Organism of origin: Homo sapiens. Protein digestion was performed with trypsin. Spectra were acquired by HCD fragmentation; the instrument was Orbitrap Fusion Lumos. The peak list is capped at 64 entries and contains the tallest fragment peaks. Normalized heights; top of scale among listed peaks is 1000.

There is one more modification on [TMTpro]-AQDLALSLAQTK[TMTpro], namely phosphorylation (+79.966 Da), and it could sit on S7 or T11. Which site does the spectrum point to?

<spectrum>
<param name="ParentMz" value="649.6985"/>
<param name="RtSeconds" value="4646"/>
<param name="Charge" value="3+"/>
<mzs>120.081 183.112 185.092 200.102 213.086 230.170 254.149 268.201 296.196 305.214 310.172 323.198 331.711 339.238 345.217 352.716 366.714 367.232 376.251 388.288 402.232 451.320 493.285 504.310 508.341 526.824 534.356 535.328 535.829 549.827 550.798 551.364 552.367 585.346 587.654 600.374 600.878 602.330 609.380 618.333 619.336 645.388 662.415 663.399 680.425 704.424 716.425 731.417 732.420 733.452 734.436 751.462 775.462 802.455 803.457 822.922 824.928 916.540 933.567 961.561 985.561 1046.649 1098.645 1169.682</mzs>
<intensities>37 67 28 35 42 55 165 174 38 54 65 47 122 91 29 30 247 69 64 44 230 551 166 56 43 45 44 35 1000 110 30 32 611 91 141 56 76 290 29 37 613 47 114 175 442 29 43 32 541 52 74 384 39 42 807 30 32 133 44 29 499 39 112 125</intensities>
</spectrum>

On the basis of y2+ at 552.367, y3+ at 680.425 and y4+ at 751.462, the site that fits is S7, not T11. Site: S7. Peptide: [TMTpro]-AQDLALS[Phospho]LAQTK[TMTpro].

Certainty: near certain
Ions assigned: 200.102 -> AQ internal | 305.214 -> intact tag | 331.711 -> y3-H2O++ | 367.232 -> y4-H2O++ | 376.251 -> b1+ | 451.320 -> y1+ | 504.310 -> b2+ | 534.356 -> y2-H2O+ | 552.367 -> y2+ | 619.336 -> b3+ | 662.415 -> y3-H2O+ | 663.399 -> y3-NH3+ | 680.425 -> y3+ | 704.424 -> a4+ | 732.420 -> b4+ | 733.452 -> y4-H2O+ | 734.436 -> y4-NH3+ | 751.462 -> y4+ | 775.462 -> a5+ | 803.457 -> b5+ | 916.540 -> b6+ | 933.567 -> y6-H3PO4+ | 985.561 -> b7-H3PO4+ | 1046.649 -> y7-H3PO4+ | 1098.645 -> b8-H3PO4+ | 1169.682 -> b9-H3PO4+